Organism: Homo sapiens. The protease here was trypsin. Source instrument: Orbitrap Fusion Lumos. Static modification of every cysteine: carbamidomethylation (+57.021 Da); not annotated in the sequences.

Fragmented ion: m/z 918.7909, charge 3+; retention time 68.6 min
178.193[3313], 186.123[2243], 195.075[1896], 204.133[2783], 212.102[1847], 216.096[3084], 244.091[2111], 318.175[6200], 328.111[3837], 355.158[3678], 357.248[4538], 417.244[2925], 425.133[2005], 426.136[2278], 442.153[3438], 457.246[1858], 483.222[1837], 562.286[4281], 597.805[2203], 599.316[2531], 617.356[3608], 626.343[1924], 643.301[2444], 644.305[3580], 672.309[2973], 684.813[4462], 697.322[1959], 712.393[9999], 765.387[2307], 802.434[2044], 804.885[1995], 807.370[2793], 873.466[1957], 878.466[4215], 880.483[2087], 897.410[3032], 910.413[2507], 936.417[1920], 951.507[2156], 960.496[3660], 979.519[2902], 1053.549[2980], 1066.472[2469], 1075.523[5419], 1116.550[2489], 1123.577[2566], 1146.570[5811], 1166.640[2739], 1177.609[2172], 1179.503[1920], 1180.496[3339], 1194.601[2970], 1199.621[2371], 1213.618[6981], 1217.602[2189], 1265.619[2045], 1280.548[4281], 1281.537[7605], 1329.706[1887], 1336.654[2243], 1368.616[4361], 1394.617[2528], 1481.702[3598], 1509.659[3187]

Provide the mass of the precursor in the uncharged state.
Computed: 2753.351 Da. Method: (m/z − 1.00728) × 3.

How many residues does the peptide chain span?
A total of 30 residues.

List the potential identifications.
1. KGDGLQLPAADGAAASNAADSANASLVNGK, probability 99%

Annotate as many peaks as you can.
186.123: b2
204.133: y2
244.091: internal ADG
318.175: y3
355.158: internal PAAD
417.244: y4
562.286: b12++
597.805: b13++
599.316: b6
617.356: y6
712.393: b7
802.434: y8
804.885: b18++
873.466: y9
880.483: b9
951.507: b10
960.496: y10
1075.523: y11
1123.577: b12
1146.570: y12
1194.601: b13
1217.602: y13
Probably co-isolated: NVTGHYISPFHDIPLK/2 at m/z 919.48, with y3 357.248, b6 672.309, y11 1329.706, b12 1368.616, b13 1481.702